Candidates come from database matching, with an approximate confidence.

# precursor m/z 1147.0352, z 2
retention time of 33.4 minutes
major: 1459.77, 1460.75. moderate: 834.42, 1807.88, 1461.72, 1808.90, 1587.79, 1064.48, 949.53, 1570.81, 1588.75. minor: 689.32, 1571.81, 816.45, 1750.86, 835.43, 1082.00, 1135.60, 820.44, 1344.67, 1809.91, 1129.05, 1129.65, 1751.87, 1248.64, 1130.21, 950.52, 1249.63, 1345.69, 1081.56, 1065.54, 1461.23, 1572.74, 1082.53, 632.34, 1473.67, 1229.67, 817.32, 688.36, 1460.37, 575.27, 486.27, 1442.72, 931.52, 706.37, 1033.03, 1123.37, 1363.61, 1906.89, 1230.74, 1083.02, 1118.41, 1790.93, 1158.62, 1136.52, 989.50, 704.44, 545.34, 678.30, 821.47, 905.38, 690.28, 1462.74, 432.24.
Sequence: MPSAVGYQPNLADEMGSLQER 99%
Theoretical neutral mass: 2292.0515 Da
Matched intensity: 68%
Bonds covered: 17 of 20
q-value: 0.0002
Species: Bifidobacterium longum
Neutral mass: 2292.056 Da
What each peak is: 432.24 (y3), 486.27 (b5), 545.34 (y4), 632.34 (y5), 678.30 (a7), 688.36 (b7-H2O), 689.32 (y6), 690.28 (y6 M+1), 706.37 (b7), 816.45 (b8-H2O), 820.44 (y7), 821.47 (y7 M+1), 834.42 (b8), 835.43 (b8 M+1), 949.53 (y8), 950.52 (y8 M+1), 989.50 (y18++), 1033.03 (y19++), 1064.48 (y9), 1065.54 (y9 M+1), 1081.56 (y20++), 1135.60 (y10), 1136.52 (y10 M+1), 1158.62 (b11), 1229.67 (b12), 1248.64 (y11), 1249.63 (y11 M+1), 1442.72 (y13-NH3), 1459.77 (y13), 1473.67 (b14), 1570.81 (y14-NH3), 1571.81 (y14-NH3 M+1), 1587.79 (y14), 1588.75 (y14 M+1), 1750.86 (y15), 1751.87 (y15 M+1), 1790.93 (y16-NH3), 1807.88 (y16), 1808.90 (y16 M+1), 1906.89 (y17)

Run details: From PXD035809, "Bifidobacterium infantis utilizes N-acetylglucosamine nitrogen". The study's record names Bifidobacterium longum subsp. infantis and Bifidobacterium longum subsp. infantis ATCC 15697 = JCM 1222 = DSM 20088. The proteins underwent trypsin digestion. MS/MS acquired on Orbitrap Fusion. MS2 resolution: low (0.5 m/z tolerance).